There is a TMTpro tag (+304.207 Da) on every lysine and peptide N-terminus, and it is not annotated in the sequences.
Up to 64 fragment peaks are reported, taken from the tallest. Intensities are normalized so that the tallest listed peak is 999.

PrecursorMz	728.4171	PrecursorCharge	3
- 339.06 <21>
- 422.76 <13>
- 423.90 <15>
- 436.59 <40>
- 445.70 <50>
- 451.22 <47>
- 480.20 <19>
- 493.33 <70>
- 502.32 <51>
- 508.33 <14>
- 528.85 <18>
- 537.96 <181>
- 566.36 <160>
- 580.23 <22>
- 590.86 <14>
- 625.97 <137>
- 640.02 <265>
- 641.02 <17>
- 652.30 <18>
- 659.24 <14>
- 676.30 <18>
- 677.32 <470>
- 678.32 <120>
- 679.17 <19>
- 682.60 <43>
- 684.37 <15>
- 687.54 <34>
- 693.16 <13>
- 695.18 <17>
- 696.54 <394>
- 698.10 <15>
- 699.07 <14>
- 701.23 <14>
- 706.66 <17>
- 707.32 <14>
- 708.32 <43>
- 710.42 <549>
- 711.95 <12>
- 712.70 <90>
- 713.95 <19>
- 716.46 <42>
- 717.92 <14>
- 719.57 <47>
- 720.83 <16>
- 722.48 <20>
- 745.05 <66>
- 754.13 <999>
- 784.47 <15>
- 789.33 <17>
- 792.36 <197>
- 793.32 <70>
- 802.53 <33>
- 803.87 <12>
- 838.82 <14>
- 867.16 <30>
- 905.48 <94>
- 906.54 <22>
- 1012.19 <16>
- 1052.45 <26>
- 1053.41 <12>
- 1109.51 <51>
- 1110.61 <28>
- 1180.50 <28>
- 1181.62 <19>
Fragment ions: y1+ +K = 451.22; y2+ +E = 580.23; y3+ +P = 677.32; y3++ = 339.06; y4+ +D = 792.36; y5+ +L = 905.48; y6+ +F = 1052.45; y7+ +G = 1109.51; y8+ +A = 1180.50; b5++ = 445.70; b6++ +I = 502.32; b7++ +A = 537.96; b8++ +G = 566.36; b9++ +F = 640.02; b10++ +L = 696.54; b11++ +D = 754.13; b12++ +P = 802.53; b13++ +E = 867.16; y3+ 13C = 678.32; y4+ 13C = 793.32; y5+ 13C = 906.54; y6+ 13C = 1053.41; y7+ 13C = 1110.61; y8+ 13C = 1181.62
Potential peptides:
* LYAHTIAGFLDPEK - 0.99
Mods: only the fixed ones; Precursor error: +0.5 ppm; Matched intensity: 68%; Species: Mus musculus; Precursor neutral mass: 2182.229 Da

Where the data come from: organism=Mus musculus. Experimental condition: strain: E14 embryonic stem cells, DPY30-mAID; material: cells; extract: immunoprecipitate; mixed conditions: vehicle (DMSO) 0 h and auxin 8 h; anti-RNA polymerase II and IgG control pull-downs. Protease for the digest: trypsin. Fragmentation by CID; spectra measured on Orbitrap Fusion Lumos. Fragments were measured at unit resolution, so match them within 0.5 m/z.